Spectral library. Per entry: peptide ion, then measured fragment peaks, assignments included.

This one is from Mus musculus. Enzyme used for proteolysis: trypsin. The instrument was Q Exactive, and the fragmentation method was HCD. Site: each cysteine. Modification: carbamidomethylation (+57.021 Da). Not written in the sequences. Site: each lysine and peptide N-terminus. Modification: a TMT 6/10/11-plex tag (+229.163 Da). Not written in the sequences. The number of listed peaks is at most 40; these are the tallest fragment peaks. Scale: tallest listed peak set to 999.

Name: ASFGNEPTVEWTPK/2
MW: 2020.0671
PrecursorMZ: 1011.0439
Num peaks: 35
107.12 45
110.07 44
113.16 39
135.47 46
175.16 42
186.15 52
186.33 44
197.95 43
230.17 798 whole tag
239.43 43
273.21 81 a1
301.21 190 b1
306.84 40
376.28 283 y1
388.24 233 b2
473.33 999 y2
507.31 61 a3
530.35 60
539.33 47
571.36 45
574.38 69 y3
706.37 217 b5
739.45 65
754.86 54
760.45 50 y4
781.36 44
808.42 96 y12-18^2
835.42 204 b6
923.38 47
932.30 47
1204.53 48
1232.99 51
1611.61 46
1674.04 56
1739.70 63
Match probability: 0.99

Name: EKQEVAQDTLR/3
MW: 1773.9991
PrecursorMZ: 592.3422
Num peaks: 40
110.07 100
112.09 82 immonium R-17
116.07 95
158.09 160 y1-17
158.12 269
175.12 861 y1
176.16 109
187.14 118
188.13 156
188.16 100
230.17 999 whole tag
272.17 70
288.20 76 y2
331.22 151 a1
344.74 109
345.22 79
358.74 82 b2^2
359.21 259 b1
376.28 314
389.25 740 y3
395.17 85
408.77 104
409.17 87
422.77 115 b3^2
447.31 115
473.29 253
487.29 498 b4^2
522.83 74
536.82 239 b5^2
558.35 106
572.34 214 b6^2
636.37 101 b7^2
693.89 345 b8^2
694.39 378 b8^2 iso1
703.37 125 y6
800.94 79
802.44 145 y7
808.94 71
809.45 170
809.95 265
Match probability: 0.99

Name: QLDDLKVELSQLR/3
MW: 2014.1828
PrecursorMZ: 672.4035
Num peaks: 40
110.07 101
116.07 79
136.08 421
158.09 185 y1-17
173.15 90
175.12 573 y1
176.16 129
188.16 168
230.17 999 whole tag
271.18 96 y2-17
330.23 192 a1
358.23 444 b1
376.28 345
402.25 78
471.31 163 b2
489.36 84
522.33 86
543.31 100
586.34 349 b3
586.86 250
601.38 76 y8^2
616.38 196 y5
636.40 153
651.71 89
657.92 326 y9^2
658.42 440 y9^2 iso1
700.41 239 b8^2
701.37 503 b4
715.43 83 y10^2
715.93 129 y10^2 iso1
745.42 117 y6
831.48 73
844.49 104 y7
921.03 75
921.53 93
929.54 228
930.04 291
930.54 382
1158.71 72
1159.71 77
Match probability: 0.99

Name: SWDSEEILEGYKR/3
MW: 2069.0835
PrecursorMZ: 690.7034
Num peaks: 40
102.06 170 immonium E
110.07 87
120.08 79
136.08 142 immonium Y
159.09 189 immonium W
175.12 380 y1
176.16 76
188.16 111
217.08 75 internal-SE
230.17 999 whole tag
289.21 99 a1
317.20 236 b1
346.12 77 internal-SEE
376.28 156
376.73 537 y4^2
503.28 73 b2
554.34 140 y7^2
618.31 564 b3
618.86 72 y8^2
619.36 90 y8^2 iso1
671.03 91
692.44 92
705.34 119 b4
726.90 301 y10^2
735.44 113 y4-17
752.46 161 y4
834.38 313 b5
864.48 96 y5-17
877.45 72 y12^2
881.51 129 y5
921.47 74
935.43 110 a6
948.48 105
948.98 139
956.49 90
956.99 286
957.49 365
963.43 562 b6
994.59 154 y6
1076.51 158 b7
Match probability: 0.99

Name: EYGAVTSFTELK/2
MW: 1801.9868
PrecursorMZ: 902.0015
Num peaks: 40
110.07 63
120.08 154 immonium F
136.08 87 immonium Y
143.12 73
175.12 52
176.16 74
179.08 51
186.15 59
188.16 130
230.17 999 whole tag
248.18 42
288.20 49
331.22 291 a1
359.21 532 b1
376.28 574 y1
475.34 89
489.36 321 y2
494.28 103 a2
522.28 176 b2
579.30 307 b3
618.40 139 y3
622.34 185 a4
650.34 444 b4
719.45 119 y4
721.41 71 a5
749.40 217 b5
850.45 90 b6
866.52 83 y5
893.50 45
919.47 63 b7-18
937.48 48 b7
953.55 93 y6
1054.60 120 y7
1153.67 51 y8
1281.73 45 y10
1314.64 67 b10
1444.79 43 y11
1645.88 42
1646.87 53
1647.88 60
Match probability: 0.99